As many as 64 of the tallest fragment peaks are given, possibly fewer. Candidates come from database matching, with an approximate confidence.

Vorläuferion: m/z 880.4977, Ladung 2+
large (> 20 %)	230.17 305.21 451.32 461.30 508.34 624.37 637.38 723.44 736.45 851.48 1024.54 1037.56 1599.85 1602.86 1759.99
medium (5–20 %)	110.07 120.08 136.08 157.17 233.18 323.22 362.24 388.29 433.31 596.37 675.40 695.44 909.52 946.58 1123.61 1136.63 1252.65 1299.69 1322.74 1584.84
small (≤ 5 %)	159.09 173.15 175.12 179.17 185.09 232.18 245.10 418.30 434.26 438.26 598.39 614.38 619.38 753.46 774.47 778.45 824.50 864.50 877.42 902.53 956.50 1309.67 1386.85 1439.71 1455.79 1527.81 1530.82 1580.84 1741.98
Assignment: [+304.2071]-GVYVWDVEGK[+304.2071] 0.99
Calculated mass: 1758.9802 Da
Share of listed intensity explained: 66%
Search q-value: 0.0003
Taxon: Python bivittatus
Measured neutral mass: 1758.981 Da
Residues whose order the peaks leave open: none
Annotation:
1759.99: parent
624.37: b3
723.44: b4
1024.54: b6
508.34: y2
461.30: b2
1037.56: y6
736.45: y4
451.32: y1
851.48: y5
637.38: y3
305.21: tag ion
362.24: b1
1252.65: b8
1123.61: b7
433.31: a2
1299.69: y8
1136.63: y7
909.52: b5
695.44: a4
596.37: a3
136.08: immonium Y
1309.67: b9
619.38: y3-H2O
159.09: immonium W

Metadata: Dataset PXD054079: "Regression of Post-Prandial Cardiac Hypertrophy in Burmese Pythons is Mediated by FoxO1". Biological source: Python bivittatus. The sample: material: heart ventricle tissue; mixed: pooled feeding timepoints (TMT multiplex). Proteins were cut into peptides with trypsin. Instrument for these spectra: Q Exactive HF-X. Where isotope peaks gave a fragment's charge, it was converted to its singly charged m/z.